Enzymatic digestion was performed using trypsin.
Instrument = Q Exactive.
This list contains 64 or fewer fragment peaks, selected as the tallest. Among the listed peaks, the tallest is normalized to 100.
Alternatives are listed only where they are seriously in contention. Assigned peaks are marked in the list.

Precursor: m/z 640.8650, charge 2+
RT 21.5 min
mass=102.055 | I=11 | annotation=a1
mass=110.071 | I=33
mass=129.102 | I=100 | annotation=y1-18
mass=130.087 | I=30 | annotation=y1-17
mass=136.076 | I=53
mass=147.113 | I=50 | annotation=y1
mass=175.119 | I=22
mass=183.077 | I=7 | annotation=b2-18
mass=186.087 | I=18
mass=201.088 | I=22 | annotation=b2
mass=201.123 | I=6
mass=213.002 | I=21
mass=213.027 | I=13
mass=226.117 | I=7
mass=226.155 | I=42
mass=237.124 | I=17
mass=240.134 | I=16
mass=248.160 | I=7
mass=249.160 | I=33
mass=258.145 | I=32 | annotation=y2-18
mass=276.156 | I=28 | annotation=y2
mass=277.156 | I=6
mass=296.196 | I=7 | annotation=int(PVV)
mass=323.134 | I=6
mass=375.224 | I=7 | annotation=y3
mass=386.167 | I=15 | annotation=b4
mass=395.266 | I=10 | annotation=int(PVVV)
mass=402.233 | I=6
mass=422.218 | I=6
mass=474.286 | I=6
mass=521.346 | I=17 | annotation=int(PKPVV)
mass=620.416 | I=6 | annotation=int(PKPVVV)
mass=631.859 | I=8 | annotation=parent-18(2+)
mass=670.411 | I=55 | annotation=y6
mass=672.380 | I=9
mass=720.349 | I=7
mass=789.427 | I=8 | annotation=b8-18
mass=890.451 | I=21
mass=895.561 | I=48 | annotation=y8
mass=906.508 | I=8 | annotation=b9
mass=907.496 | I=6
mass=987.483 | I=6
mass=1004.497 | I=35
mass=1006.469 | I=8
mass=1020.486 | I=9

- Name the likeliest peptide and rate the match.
  EAANPKPVVVEK
Probability: 99%
Probably co-isolated: LYNSMNRPGTK, charge 2, m/z 640.83; its peaks: y2 248.160, b2 277.156, y4 402.233, y6 672.380, y8 890.451, y9 1004.497